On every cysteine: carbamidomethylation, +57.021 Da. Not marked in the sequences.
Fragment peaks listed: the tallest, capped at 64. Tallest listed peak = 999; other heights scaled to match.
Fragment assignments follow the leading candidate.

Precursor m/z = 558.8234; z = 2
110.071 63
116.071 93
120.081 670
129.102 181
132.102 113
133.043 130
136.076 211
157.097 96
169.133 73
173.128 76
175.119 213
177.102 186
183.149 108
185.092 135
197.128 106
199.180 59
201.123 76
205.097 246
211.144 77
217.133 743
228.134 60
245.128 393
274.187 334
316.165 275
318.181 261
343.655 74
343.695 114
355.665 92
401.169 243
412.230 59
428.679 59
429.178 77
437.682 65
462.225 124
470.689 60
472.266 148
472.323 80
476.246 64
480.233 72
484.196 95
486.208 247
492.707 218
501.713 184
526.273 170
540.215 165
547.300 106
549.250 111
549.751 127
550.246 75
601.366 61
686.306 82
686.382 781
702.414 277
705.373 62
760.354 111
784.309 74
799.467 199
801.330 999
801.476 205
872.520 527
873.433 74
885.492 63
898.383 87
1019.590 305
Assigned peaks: 120.08 immonium F, 175.12 y1, 217.13 a2, 245.13 b2, 316.17 b3, 318.18 int FAV, 472.32 y4, 601.37 y5, 702.41 y6, 801.48 y7, 872.52 y8, 1019.59 y9
Possible peptides:
1. PFAVTEALIR, probability 0.99
PTMs: none
Calculated mass: 1115.6339 Da
Bond coverage: 7 of 9
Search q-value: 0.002
From protein: Glutamine synthetase (GLUL, P15103)
Position in protein: 348-357
Organism: Bos taurus
Cleavage: one end was not made by the enzyme
Residues whose order the peaks leave open: A7-I9

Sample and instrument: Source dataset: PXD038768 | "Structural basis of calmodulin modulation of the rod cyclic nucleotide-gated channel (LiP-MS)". Biological source: Bos taurus. For digestion, trypsin was used. Fragmentation was carried out by HCD, with Orbitrap Exploris 480 as the instrument.